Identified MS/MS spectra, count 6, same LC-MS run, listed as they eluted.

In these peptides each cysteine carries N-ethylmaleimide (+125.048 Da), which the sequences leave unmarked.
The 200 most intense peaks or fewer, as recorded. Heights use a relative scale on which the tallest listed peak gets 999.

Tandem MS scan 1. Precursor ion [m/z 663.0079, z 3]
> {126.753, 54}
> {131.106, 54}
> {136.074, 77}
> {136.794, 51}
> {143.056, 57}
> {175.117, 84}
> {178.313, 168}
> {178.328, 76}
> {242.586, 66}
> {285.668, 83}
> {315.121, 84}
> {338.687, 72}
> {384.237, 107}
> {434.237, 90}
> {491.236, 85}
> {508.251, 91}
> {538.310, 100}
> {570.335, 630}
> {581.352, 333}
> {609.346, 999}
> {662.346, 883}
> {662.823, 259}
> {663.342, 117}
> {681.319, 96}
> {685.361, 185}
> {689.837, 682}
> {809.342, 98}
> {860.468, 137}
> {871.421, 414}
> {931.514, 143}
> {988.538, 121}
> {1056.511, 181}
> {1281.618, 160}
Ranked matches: {"RNIPGAPPGAGQGEDPLANR": "firm"}
Matched peaks: 175.117 (y1) | 570.335 (y5) | 285.668 (y5 2+) | 685.361 (y6) | 871.421 (y8) | 1056.511 (y10) | 1281.618 (y13) | 689.837 (y14 2+) | 384.237 (b3) | 538.310 (b5) | 609.346 (b6) | 860.468 (b9) | 931.514 (b10) | 988.538 (b11) | 491.236 (y9-H2O 2+) | 681.319 (y14-NH3 2+) | 581.352 (a6) | 508.251 (int. PPGAGQ)

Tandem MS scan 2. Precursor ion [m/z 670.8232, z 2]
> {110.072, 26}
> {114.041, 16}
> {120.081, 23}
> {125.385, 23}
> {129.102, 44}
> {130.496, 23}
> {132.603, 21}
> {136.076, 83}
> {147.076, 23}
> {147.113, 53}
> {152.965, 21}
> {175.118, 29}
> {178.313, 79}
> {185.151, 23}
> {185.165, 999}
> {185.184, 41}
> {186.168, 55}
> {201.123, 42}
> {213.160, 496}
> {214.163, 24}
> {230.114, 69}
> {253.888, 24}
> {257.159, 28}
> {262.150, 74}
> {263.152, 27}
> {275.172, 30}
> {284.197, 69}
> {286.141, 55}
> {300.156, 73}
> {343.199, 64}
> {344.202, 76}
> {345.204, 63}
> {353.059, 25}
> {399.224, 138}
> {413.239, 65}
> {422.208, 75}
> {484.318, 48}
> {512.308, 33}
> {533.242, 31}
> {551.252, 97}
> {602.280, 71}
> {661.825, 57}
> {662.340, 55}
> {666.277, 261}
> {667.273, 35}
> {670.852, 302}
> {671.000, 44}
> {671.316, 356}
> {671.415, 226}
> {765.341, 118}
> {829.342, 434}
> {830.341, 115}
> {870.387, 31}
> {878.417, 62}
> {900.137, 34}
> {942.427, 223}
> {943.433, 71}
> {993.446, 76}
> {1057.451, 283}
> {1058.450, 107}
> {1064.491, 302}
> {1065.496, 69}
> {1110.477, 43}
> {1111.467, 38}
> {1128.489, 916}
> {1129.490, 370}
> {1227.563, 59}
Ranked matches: {"LVADLYDEM(+15.99)QK": "firm"}
Matched peaks: 147.113 (y1) | 275.172 (y2) | 422.208 (y3) | 551.252 (y4) | 666.277 (y5) | 829.342 (y6) | 942.427 (y7) | 1057.451 (y8) | 1128.489 (y9) | 1227.563 (y10) | 213.160 (b2) | 284.197 (b3) | 399.224 (b4) | 512.308 (b5) | 129.102 (y1-H2O) | 257.159 (y2-H2O) | 533.242 (y4-H2O) | 602.280 (y5-CH4SO) | 765.341 (y6-CH4SO) | 1064.491 (y9-CH4SO) | 1110.477 (y9-H2O) | 1111.467 (y9-NH3) | 185.165 (a2) | 661.825 (precursor-H2O 2+) | 286.141 (int. VAD) | 300.156 (int. ADL) | 136.076 (imm(Y)) | 186.168 (a2 isotope) | 214.163 (b2 isotope) | 830.341 (y6 isotope) | 943.433 (y7 isotope) | 1058.450 (y8 isotope) | 1065.496 (y9-CH4SO isotope) | 1129.490 (y9 isotope)

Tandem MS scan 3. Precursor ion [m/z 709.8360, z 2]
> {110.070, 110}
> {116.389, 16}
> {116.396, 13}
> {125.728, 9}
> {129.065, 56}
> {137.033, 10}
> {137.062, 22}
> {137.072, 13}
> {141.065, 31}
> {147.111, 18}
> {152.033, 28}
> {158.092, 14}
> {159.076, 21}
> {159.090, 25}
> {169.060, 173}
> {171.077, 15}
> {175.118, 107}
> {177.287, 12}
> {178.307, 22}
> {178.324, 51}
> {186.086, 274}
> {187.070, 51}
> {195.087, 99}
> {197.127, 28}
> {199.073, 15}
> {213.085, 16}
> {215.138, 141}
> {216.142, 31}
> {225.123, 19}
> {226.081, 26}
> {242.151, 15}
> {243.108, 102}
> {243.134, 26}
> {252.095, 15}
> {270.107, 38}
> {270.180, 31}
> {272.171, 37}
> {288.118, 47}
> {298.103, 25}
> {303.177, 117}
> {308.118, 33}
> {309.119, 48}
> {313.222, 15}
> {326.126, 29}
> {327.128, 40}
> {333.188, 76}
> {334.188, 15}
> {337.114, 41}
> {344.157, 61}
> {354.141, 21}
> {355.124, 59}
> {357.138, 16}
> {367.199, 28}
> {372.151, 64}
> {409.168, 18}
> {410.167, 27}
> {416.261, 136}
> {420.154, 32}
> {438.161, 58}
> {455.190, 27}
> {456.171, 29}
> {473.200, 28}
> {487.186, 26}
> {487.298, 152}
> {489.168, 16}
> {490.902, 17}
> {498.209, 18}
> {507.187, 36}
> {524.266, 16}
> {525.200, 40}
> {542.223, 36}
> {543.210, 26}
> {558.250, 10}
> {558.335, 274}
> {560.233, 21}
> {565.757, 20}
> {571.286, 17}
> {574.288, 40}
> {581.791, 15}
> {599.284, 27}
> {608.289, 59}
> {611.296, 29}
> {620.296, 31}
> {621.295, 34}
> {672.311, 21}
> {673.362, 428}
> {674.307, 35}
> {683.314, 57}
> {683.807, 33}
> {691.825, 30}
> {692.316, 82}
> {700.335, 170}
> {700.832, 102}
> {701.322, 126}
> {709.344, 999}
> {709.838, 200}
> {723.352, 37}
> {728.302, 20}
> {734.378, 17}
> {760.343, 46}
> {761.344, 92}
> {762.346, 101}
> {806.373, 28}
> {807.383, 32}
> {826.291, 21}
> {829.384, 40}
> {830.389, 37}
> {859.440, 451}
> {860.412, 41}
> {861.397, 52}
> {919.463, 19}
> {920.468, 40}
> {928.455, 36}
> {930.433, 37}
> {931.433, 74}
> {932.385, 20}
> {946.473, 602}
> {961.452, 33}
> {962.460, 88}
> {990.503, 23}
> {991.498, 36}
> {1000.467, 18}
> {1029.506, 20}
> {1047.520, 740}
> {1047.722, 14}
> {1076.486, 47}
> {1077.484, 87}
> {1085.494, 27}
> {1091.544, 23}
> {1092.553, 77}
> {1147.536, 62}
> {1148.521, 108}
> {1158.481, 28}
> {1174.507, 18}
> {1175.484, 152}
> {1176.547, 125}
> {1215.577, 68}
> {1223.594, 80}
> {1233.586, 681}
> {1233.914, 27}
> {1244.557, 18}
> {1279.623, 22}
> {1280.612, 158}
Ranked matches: {"GQGETSWDAALQR": "firm"}
Matched peaks: 175.118 (y1) | 303.177 (y2) | 416.261 (y3) | 487.298 (y4) | 558.335 (y5) | 673.362 (y6) | 859.440 (y7) | 946.473 (y8) | 1047.520 (y9) | 524.266 (y9 2+) | 1233.586 (y11) | 186.086 (b2) | 243.108 (b3) | 372.151 (b4) | 473.200 (b5) | 560.233 (b6) | 1244.557 (b12) | 928.455 (y8-H2O) | 1029.506 (y9-H2O) | 1215.577 (y11-H2O) | 608.289 (y11-H2O 2+) | 169.060 (b2-NH3) | 226.081 (b3-NH3) | 354.141 (b4-H2O) | 355.124 (b4-NH3) | 455.190 (b5-H2O) | 456.171 (b5-NH3) | 542.223 (b6-H2O) | 728.302 (b7-H2O) | 158.092 (a2) | 344.157 (a4) | 701.322 (precursor-NH3 2+) | 709.838 (precursor 2+) | 159.076 (int. GE-CO) | 187.070 (int. GE) | 242.151 (int. LQ) | 270.107 (int. GET-H2O) | 288.118 (int. GET) | 159.090 (imm(W))

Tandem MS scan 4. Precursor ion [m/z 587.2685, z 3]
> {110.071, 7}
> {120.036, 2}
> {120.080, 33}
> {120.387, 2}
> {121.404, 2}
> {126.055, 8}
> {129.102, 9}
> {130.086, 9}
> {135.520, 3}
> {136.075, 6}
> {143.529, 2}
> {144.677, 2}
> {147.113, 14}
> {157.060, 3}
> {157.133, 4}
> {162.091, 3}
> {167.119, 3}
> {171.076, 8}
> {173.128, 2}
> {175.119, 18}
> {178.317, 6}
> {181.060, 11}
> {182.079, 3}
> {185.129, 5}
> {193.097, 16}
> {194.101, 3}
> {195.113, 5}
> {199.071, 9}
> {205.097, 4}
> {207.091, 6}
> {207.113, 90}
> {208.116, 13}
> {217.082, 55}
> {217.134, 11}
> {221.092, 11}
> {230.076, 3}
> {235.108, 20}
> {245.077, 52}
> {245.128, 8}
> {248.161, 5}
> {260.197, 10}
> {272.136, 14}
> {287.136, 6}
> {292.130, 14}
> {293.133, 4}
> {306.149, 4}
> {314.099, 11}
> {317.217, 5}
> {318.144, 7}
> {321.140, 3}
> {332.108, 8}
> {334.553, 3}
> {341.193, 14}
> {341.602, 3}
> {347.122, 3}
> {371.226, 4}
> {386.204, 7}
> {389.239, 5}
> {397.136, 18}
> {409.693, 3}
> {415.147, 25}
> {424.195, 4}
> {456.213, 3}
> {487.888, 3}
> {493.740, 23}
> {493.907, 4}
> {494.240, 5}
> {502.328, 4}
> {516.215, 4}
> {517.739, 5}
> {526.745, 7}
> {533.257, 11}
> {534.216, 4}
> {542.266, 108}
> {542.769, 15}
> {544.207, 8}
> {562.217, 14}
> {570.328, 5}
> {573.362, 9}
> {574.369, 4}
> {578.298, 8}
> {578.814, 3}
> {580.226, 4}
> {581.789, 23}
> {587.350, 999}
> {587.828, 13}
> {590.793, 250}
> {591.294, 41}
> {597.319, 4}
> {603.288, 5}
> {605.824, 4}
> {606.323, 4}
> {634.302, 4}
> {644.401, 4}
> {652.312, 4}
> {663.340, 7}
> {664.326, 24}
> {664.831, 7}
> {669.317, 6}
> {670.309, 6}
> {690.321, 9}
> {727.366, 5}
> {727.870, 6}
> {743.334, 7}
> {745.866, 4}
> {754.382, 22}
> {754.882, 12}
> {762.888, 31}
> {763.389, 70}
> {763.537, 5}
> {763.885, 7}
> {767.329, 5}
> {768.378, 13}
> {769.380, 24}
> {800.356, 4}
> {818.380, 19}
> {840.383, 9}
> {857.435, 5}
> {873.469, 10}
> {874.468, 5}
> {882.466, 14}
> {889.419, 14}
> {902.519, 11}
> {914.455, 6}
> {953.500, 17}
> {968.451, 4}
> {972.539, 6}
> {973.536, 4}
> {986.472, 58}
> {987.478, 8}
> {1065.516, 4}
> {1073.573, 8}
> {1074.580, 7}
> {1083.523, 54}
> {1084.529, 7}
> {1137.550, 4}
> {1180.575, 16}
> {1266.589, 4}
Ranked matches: {"DESTFPPPAGASFDGHK": "firm"}
Matched peaks: 147.113 (y1) | 341.193 (y3) | 603.288 (y5) | 690.321 (y6) | 818.380 (y8) | 409.693 (y8 2+) | 889.419 (y9) | 986.472 (y10) | 493.740 (y10 2+) | 1083.523 (y11) | 542.266 (y11 2+) | 1180.575 (y12) | 590.793 (y12 2+) | 664.326 (y13 2+) | 245.077 (b2) | 332.108 (b3) | 580.226 (b5) | 129.102 (y1-H2O) | 130.086 (y1-NH3) | 968.451 (y10-H2O) | 1065.516 (y11-H2O) | 533.257 (y11-H2O 2+) | 581.789 (y12-H2O 2+) | 314.099 (b3-H2O) | 415.147 (b4-H2O) | 562.217 (b5-H2O) | 217.082 (a2) | 167.119 (int. PP-CO) | 195.113 (int. PP) | 217.134 (int. FP-CO) | 245.128 (int. FP) | 287.136 (int. AGAS) | 110.071 (imm(H)) | 120.080 (imm(F)) | 494.240 (y10 2+ isotope) | 542.769 (y11 2+ isotope) | 591.294 (y12 2+ isotope) | 664.831 (y13 2+ isotope) | 987.478 (y10 isotope) | 1084.529 (y11 isotope)
Likely interfering peptide: SFAENHTVDNAAIELK [z=3] - 235.108 (b2) | 260.197 (y2) | 389.239 (y3) | 502.328 (y4) | 573.362 (y5) | 644.401 (y6) | 873.469 (y8) | 972.539 (y9)

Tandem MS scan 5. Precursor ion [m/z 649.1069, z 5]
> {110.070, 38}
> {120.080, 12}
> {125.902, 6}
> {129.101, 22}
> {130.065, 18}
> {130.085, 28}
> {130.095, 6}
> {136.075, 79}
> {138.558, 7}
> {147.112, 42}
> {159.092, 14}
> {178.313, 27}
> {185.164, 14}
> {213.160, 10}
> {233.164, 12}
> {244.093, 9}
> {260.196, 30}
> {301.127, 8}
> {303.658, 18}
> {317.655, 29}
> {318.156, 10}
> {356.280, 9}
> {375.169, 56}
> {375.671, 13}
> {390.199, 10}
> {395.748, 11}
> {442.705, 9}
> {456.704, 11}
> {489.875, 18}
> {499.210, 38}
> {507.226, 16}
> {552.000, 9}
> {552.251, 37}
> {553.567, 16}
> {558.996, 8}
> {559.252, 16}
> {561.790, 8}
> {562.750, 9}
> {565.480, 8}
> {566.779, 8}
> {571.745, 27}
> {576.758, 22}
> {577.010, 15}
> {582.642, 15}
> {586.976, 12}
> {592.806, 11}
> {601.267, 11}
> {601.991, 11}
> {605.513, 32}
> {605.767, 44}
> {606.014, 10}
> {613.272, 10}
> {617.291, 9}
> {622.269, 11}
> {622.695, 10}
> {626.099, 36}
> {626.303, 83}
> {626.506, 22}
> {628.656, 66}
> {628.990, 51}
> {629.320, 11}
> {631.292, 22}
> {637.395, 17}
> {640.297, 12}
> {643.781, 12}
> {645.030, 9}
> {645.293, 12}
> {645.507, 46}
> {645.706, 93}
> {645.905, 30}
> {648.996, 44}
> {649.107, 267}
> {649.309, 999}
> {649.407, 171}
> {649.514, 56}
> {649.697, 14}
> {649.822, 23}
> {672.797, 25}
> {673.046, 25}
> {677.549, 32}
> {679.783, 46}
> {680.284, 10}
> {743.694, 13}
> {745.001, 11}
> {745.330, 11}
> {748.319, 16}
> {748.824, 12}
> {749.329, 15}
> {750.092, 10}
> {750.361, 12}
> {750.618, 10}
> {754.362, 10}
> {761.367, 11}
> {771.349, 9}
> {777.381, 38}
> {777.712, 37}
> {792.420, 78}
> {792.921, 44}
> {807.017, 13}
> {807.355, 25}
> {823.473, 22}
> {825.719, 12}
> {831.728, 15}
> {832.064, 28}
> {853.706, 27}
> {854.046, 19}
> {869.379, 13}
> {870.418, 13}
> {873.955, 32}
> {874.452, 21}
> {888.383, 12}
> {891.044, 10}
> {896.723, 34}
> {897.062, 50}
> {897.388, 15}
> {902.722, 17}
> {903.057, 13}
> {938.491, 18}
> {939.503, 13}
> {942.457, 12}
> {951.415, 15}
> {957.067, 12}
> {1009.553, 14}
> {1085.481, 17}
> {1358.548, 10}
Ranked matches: {"DQRPHDYTETDHYPRPSHADWTYLLK": "firm"}
Matched peaks: 147.112 (y1) | 260.196 (y2) | 637.395 (y5) | 823.473 (y6) | 938.491 (y7) | 1009.553 (y8) | 792.420 (y13 2+) | 873.955 (y14 2+) | 628.656 (y15 3+) | 743.694 (y18 3+) | 777.381 (y19 3+) | 831.728 (y20 3+) | 626.099 (y25 5+) | 244.093 (b2) | 317.655 (b5 2+) | 375.169 (b6 2+) | 456.704 (b7 2+) | 507.226 (b8 2+) | 571.745 (b9 2+) | 622.269 (b10 2+) | 1358.548 (b11) | 679.783 (b11 2+) | 748.319 (b12 2+) | 499.210 (b12 3+) | 553.567 (b13 3+) | 745.001 (b18 3+) | 807.017 (b20 3+) | 902.722 (b22 3+) | 957.067 (b23 3+) | 129.101 (y1-H2O) | 130.085 (y1-NH3) | 562.750 (b9-H2O 2+) | 613.272 (b10-H2O 2+) | 869.379 (b14-H2O 2+) | 645.507 (precursor-H2O 5+) | 645.706 (precursor-NH3 5+) | 649.107 (precursor 5+) | 301.127 (int. HY) | 110.070 (imm(H)) | 136.075 (imm(Y)) | 159.092 (imm(W)) | 318.156 (b5 2+ isotope) | 375.671 (b6 2+ isotope) | 626.303 (y25 5+ isotope) | 626.506 (y25 5+ 2nd isotope) | 628.990 (y15 3+ isotope) | 629.320 (y15 3+ 2nd isotope) | 645.905 (precursor-NH3 5+ isotope) | 649.309 (precursor 5+ isotope) | 649.514 (precursor 5+ 2nd isotope) | 680.284 (b11 2+ isotope) | 745.330 (b18 3+ isotope) | 748.824 (b12 2+ isotope) | 749.329 (b12 2+ 2nd isotope) | 777.712 (y19 3+ isotope) | 792.921 (y13 2+ isotope) | 807.355 (b20 3+ isotope) | 832.064 (y20 3+ isotope) | 874.452 (y14 2+ isotope) | 903.057 (b22 3+ isotope)

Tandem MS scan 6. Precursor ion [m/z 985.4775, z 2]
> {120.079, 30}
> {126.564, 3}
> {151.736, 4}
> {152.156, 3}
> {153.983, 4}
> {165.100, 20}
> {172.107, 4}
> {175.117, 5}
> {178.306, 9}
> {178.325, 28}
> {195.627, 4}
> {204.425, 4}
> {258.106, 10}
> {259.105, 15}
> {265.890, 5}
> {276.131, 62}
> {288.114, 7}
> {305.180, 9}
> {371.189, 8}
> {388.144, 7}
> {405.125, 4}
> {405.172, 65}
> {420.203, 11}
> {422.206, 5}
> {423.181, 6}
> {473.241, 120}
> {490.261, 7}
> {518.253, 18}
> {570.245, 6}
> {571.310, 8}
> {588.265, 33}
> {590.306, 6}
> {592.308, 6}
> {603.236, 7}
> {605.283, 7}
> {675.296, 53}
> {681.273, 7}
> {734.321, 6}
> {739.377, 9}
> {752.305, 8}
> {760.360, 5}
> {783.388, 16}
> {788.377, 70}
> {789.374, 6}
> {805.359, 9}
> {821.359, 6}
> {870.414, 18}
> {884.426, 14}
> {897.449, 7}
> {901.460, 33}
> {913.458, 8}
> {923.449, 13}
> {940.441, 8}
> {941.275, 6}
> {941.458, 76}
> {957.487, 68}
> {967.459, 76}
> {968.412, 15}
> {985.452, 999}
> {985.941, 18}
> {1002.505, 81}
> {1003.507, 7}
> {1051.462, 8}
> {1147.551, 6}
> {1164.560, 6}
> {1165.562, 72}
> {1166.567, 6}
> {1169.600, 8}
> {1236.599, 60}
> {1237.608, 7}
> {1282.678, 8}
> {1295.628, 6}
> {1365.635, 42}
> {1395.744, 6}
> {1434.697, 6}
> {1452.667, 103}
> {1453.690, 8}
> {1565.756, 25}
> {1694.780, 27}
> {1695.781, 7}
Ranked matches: {"FQEISEAYTILSDPNSR": "firm"}
Matched peaks: 175.117 (y1) | 473.241 (y4) | 588.265 (y5) | 675.296 (y6) | 788.377 (y7) | 901.460 (y8) | 1002.505 (y9) | 1165.562 (y10) | 1236.599 (y11) | 1452.667 (y13) | 1565.756 (y14) | 783.388 (y14 2+) | 1694.780 (y15) | 276.131 (b2) | 405.172 (b3) | 518.253 (b4) | 605.283 (b5) | 734.321 (b6) | 805.359 (b7) | 968.412 (b8) | 1295.628 (b11) | 884.426 (y8-NH3) | 1147.551 (y10-H2O) | 259.105 (b2-NH3) | 388.144 (b3-NH3) | 1051.462 (b9-H2O) | 1365.635 (b12-NH3) | 490.261 (a4) | 258.106 (int. QE) | 288.114 (int. SEA) | 371.189 (int. QEI) | 120.079 (imm(F)) | 789.374 (y7 isotope) | 1003.507 (y9 isotope) | 1166.567 (y10 isotope) | 1237.608 (y11 isotope) | 1695.781 (y15 isotope)

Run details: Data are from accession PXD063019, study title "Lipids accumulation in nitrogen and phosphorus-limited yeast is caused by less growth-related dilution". Species listed for the study: Yarrowia lipolytica and Rhodotorula toruloides. The sample was digested using trypsin. The spectra were recorded with HCD fragmentation.